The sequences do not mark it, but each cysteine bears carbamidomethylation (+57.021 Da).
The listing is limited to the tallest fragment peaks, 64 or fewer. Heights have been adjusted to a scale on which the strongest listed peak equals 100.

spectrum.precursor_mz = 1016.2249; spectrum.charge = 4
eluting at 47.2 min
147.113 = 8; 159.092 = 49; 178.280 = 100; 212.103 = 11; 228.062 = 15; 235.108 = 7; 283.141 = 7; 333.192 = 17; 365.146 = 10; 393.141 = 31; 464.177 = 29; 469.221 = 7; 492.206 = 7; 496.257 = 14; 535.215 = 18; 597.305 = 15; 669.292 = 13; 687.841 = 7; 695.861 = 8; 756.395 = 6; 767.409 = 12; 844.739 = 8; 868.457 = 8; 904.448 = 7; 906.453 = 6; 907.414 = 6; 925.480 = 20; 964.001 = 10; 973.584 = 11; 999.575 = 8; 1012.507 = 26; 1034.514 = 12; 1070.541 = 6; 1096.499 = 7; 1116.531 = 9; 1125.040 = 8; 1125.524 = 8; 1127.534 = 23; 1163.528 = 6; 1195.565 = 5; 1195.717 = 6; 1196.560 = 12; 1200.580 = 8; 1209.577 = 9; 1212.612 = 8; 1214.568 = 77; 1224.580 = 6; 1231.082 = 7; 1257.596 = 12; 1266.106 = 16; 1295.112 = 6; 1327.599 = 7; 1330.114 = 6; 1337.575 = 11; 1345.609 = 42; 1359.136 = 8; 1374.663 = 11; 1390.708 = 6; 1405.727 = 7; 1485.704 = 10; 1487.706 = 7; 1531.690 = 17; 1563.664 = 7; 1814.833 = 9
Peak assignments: y1 +K 147.113 | y2 +W 333.192 | y3 +Y 496.257 | y4 +T 597.305 | y6 +GL 767.409 | y7 +T 868.457 | y8 +G 925.480 | y9 +S 1012.507 | y10 +D 1127.534 | y11 +S 1214.568 | y12 +M 1345.609 | y13 +W 1531.690 | y16(2+) +PNA 907.414 | b3 +[Carbamyl]-SDF 393.141 | b4 +A 464.177 | b5 +A 535.215 | b20(2+) 1125.040 | b23(2+) +PNA 1266.106 | b24(2+) +W 1359.136 | y11-H2O 1196.560 | y12-H2O 1327.599 | b2-H2O 228.062 | b20-NH3(2+) 1116.531 | b23-NH3(2+) 1257.596 | a3 365.146 | internal PN 212.103 | internal PNA 283.141 | internal PNAW 469.221 | immonium W 159.092
Assignment: [Carbamyl]-SDFAAATHPRAFYLSKPDETPNAWMSDSGTGLTYWK
Probability: 40%
Other possibilities: something unlisted, 60%

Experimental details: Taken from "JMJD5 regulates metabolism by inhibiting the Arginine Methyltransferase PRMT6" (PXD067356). The study's record names Homo sapiens and Mus musculus. Sample conditions: genotype: JMJD5 catalytically dead mutant. The protease used was trypsin. The instrument in this experiment was Orbitrap Fusion Lumos; ions were fragmented by HCD.